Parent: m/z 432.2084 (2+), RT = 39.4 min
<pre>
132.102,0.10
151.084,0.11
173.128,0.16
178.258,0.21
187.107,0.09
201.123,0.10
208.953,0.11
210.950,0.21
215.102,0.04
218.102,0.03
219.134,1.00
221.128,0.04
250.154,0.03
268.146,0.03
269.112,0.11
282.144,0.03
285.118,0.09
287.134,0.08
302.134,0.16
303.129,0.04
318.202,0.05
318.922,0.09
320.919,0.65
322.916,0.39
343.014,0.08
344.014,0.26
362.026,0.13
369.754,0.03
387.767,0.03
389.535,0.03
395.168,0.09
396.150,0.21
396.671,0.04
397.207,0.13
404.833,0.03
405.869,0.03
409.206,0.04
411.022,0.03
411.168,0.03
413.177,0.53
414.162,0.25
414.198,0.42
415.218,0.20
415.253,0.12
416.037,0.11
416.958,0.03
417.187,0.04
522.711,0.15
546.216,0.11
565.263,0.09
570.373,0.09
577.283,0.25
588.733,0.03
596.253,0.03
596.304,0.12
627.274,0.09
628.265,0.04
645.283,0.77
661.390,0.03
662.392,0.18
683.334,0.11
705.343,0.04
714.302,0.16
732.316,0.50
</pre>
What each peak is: 132.102 = y1; 187.107 = int. VS; 201.123 = y2-H2O; 215.102 = int. DV; 219.134 = y2; 287.134 = b3; 302.134 = int. SDV; 318.202 = y3; 413.177 = b5-H2O; 414.162 = b5-NH3; 415.218 = y4-H2O; 546.216 = b6; 577.283 = y6; 627.274 = b7-H2O; 645.283 = b7; 705.343 = y7; 714.302 = b8-H2O; 732.316 = b8
Best match: SAQGSDVSL (0.99)
Error: -1.1 ppm
Bonds covered: 5 of 8
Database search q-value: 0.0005
Order not shown by the fragments: S1-A2, G4-D6

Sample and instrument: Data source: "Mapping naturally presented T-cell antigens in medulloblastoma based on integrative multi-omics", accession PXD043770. The specimen is from Homo sapiens. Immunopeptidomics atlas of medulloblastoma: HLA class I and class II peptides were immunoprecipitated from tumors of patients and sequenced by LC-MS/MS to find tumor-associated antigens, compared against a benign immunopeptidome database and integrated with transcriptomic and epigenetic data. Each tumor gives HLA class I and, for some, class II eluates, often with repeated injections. The sample: material: brain tumor tissue; clinical group: medulloblastoma; extract: HLA class I immunoprecipitation (W6/32). Take into account that no protease digestion was applied to these peptides. Instrument: Orbitrap Fusion Lumos, CID.